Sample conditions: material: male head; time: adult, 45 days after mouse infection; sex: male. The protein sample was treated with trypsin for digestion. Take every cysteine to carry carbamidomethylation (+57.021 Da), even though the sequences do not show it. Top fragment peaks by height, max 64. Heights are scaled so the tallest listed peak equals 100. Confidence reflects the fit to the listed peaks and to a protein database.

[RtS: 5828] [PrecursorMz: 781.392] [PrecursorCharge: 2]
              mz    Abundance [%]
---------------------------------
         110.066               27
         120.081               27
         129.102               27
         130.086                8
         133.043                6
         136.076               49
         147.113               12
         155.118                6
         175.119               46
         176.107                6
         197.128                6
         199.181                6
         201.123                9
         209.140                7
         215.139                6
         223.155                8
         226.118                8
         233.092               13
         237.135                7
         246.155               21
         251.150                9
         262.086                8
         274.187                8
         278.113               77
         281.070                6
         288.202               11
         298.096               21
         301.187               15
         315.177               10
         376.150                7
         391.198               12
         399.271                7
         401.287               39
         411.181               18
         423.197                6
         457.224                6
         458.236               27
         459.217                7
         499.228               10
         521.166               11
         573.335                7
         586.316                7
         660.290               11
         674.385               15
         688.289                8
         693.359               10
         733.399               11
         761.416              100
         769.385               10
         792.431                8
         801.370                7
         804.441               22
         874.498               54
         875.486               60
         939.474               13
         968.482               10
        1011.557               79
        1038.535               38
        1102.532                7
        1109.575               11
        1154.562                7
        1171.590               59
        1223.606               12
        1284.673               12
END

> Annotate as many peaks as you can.
175.12 → y(1)
288.20 → y(2)
401.29 → y(3)
573.34 → y(5)
674.39 → y(6)
761.42 → y(7)
874.50 → y(8)
1011.56 → y(9)
1171.59 → y(10)
1284.67 → y(11)
278.11 → b(2)
391.20 → b(3)
688.29 → b(5)
801.37 → b(6)
1154.56 → y(10)-NH3
660.29 → a(5)
201.12 → internal LS
223.16 → internal HL-CO
251.15 → internal HL
298.10 → internal CH
411.18 → internal ICH
133.04 → immonium C(cam)
136.08 → immonium Y

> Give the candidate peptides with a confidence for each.
1) YNICHLSTGDILR: 99%

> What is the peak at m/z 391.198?
The peak at m/z 391.198 is the ion b(3), which here means the first 3 residues (YNI), charge 1+.

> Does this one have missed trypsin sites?
No site was missed.